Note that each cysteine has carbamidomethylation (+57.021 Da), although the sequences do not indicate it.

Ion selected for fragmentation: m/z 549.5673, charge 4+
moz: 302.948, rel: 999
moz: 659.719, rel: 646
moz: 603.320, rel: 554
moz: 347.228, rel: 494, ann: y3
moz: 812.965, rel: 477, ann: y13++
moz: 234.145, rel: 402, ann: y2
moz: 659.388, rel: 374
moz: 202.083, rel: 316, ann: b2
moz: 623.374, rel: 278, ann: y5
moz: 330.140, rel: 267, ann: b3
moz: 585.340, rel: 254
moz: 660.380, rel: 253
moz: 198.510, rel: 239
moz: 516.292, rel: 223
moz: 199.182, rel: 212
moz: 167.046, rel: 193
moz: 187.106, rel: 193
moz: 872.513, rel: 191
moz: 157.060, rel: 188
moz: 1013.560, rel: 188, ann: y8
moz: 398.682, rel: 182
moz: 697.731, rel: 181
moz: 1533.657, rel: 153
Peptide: SNQIKIEQIKFDKYILSK
ID confidence: 0.90
Chemical formula: C101H167N25O29 | Monoisotopic mass: 2194.2362 Da | Error: +1.8 ppm | Explained intensity: 32% | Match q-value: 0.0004 | From protein: Centrosome-associated protein ALMS1 (ALMS1, Q8TCU4) | Organism: Homo sapiens | Precursor neutral mass: 2194.240 Da | Residues whose order the peaks leave open: S1-N2, I4-K5, I6-K10, F11-K13, Y14-I15, S17-K18

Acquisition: Species: Homo sapiens. Sample conditions: strain: HEK293; material: cells; extract: FLAG immunoprecipitation. The peptides result from digestion with trypsin. Tandem mass spectra were obtained on Q Exactive HF by means of HCD fragmentation.